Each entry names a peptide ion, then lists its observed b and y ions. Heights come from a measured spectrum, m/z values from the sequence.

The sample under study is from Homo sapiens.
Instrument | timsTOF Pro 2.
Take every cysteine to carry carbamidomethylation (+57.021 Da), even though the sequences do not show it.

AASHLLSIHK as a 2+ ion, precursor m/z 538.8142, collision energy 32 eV
"284.172","58" y2;
"367.172","65" b4;
"397.256","64" y3;
"480.257","79" b5;
"484.288","84" y4;
"593.341","50" b6;
"597.372","76" y5;
"680.373","65" b7;
"710.456","63" y6;
"793.457","66" b8;
"847.515","50" y7;
"930.516","100" b9;
"934.547","68" y8;
"1005.584","29" y9

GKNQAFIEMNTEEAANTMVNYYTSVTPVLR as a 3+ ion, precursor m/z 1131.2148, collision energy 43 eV
"484.324","39" y4;
"518.295","43" y9^2;
"585.372","81" y5;
"646.331","51" b6;
"684.440","37" y6;
"759.415","30" b7;
"771.472","44" y7;
"872.520","20" y8;
"888.457","13" b8;
"914.967","29" y16^2;
"925.423","58" b17^2;
"950.485","51" y17^2;
"990.943","78" b18^2;
"1015.007","42" y18^2;
"1019.498","45" b9;
"1035.583","47" y9;
"1040.477","64" b19^2;
"1097.499","54" b20^2;
"1133.541","100" b10;
"1179.031","38" b21^2;
"1198.647","37" y10;
"1252.593","39" y22^2;
"1260.562","92" b22^2;
"1312.690","30" y11;
"1317.115","56" y23^2;
"1354.602","33" b24^2;
"1373.657","59" y24^2;
"1411.758","32" y12;
"1454.660","43" b26^2;
"1542.798","37" y13;
"1563.711","17" b14

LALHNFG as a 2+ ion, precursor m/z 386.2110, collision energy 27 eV
"337.151","39" y3;
"435.271","18" b4;
"474.210","23" y4;
"549.314","22" b5;
"587.294","100" y5;
"658.331","77" y6

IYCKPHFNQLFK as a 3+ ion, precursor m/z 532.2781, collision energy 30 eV
"294.181","58" y2;
"515.777","74" y8^2;
"579.825","86" y9^2;
"594.785","91" b9^2;
"649.367","30" y5;
"659.840","59" y10^2;
"741.372","100" y11^2;
"796.435","43" y6;
"933.494","46" y7;
"1030.547","71" y8;
"1188.562","19" b9

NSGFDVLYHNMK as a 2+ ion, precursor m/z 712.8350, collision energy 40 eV
"202.082","30" b2;
"278.153","100" y2;
"392.196","48" y3;
"406.172","51" b4;
"521.199","75" b5;
"529.255","96" y4;
"620.267","88" b6;
"692.318","29" y5;
"733.352","5" b7;
"805.403","97" y6;
"904.471","52" y7;
"1019.498","39" y8;
"1033.474","23" b9;
"1166.566","28" y9;
"1223.588","24" y10;
"1310.620","29" y11

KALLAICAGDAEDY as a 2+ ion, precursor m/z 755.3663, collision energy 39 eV
"297.108","45" y2;
"313.223","69" b3;
"426.151","57" y3;
"426.307","31" b4;
"497.345","35" b5;
"610.429","94" b6;
"740.273","23" y7;
"770.459","100" b7;
"841.496","28" b8;
"898.518","30" b9;
"900.304","31" y8;
"1013.388","38" y9;
"1013.545","51" b10;
"1084.425","25" y10;
"1084.582","18" b11;
"1197.509","36" y11;
"1213.625","28" b12;
"1328.651","35" b13

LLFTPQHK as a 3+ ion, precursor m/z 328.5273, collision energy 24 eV
"284.172","30" y2;
"379.203","77" y6^2;
"412.230","38" y3;
"509.283","72" y4;
"610.331","100" y5;
"757.399","21" y6

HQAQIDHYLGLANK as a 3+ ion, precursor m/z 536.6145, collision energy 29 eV
"169.085","2" b3^2;
"261.156","22" y2;
"266.125","40" b2;
"289.656","24" b5^2;
"332.193","32" y3;
"337.162","41" b3;
"415.699","46" b7^2;
"445.277","17" y4;
"458.256","27" y8^2;
"465.220","9" b4;
"497.230","49" b8^2;
"502.298","52" y5;
"515.769","39" y9^2;
"553.773","30" b9^2;
"572.311","23" y10^2;
"578.305","35" b5;
"582.283","82" b10^2;
"615.382","54" y6;
"636.341","22" y11^2;
"638.825","49" b11^2;
"671.859","47" y12^2;
"674.344","32" b12^2;
"693.331","100" b6;
"731.365","31" b13^2;
"735.889","18" y13^2;
"778.446","57" y7;
"830.390","55" b7;
"915.505","7" y8;
"993.454","24" b8;
"1030.532","32" y9;
"1106.538","15" b9;
"1143.616","16" y10;
"1163.559","14" b10;
"1271.674","2" y11;
"1342.711","15" y12

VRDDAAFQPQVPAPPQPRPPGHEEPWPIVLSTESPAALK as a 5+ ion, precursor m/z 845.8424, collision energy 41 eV
"371.204","20" b3;
"452.220","32" b8^2;
"486.231","13" b4;
"499.324","14" y5;
"500.746","6" b9^2;
"508.785","19" y10^2;
"557.268","45" b5;
"564.775","25" b10^2;
"586.356","17" y6;
"614.309","40" b11^2;
"628.305","30" b6;
"663.387","24" y13^2;
"715.398","9" y7;
"756.427","17" y14^2;
"775.373","32" b7;
"804.953","3" y15^2;
"816.446","24" y8;
"859.436","23" b16^2;
"903.432","100" b8;
"903.478","44" y9;
"907.963","26" b17^2;
"1000.485","19" b9;
"1002.525","19" y18^2;
"1016.562","19" y10;
"1031.036","23" y19^2;
"1034.540","19" b19^2;
"1115.631","9" y11;
"1128.543","39" b10;
"1227.612","21" b11;
"1228.715","12" y12;
"1254.666","26" y23^2;
"1325.767","24" y13;
"1367.222","3" y25^2;
"1415.748","19" y26^2;
"1608.900","10" y15

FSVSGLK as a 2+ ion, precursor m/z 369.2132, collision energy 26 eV
"235.108","93" b2;
"260.197","75" y2;
"317.218","72" y3;
"404.250","40" y4;
"503.319","100" y5;
"590.351","73" y6

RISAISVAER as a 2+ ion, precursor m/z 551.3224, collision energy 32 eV
"357.224","100" b3;
"474.267","54" y4;
"541.346","88" b5;
"628.378","31" b6;
"674.383","57" y6;
"727.446","54" b7;
"745.420","54" y7;
"798.483","29" b8;
"832.452","40" y8;
"927.526","57" b9;
"945.536","82" y9

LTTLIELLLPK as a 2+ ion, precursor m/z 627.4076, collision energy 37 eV
"244.166","67" y2;
"357.250","58" y3;
"542.355","61" b5;
"583.418","79" y5;
"712.460","88" y6;
"784.482","78" b7;
"825.544","95" y7;
"897.566","59" b8;
"938.628","39" y8;
"1039.676","100" y9;
"1140.724","54" y10

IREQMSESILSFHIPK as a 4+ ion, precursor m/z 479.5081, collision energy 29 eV
"244.166","46" y2;
"321.192","76" y5^2;
"357.250","77" y3;
"399.235","47" b3;
"494.309","34" y4;
"527.294","100" b4;
"641.377","58" y5;
"658.334","21" b5;
"711.358","28" b12^2;
"728.409","14" y6;
"745.366","44" b6;
"836.430","44" b14^2;
"841.493","58" y7;
"874.409","25" b7;
"961.441","59" b8;
"1041.609","47" y9;
"1257.684","21" y11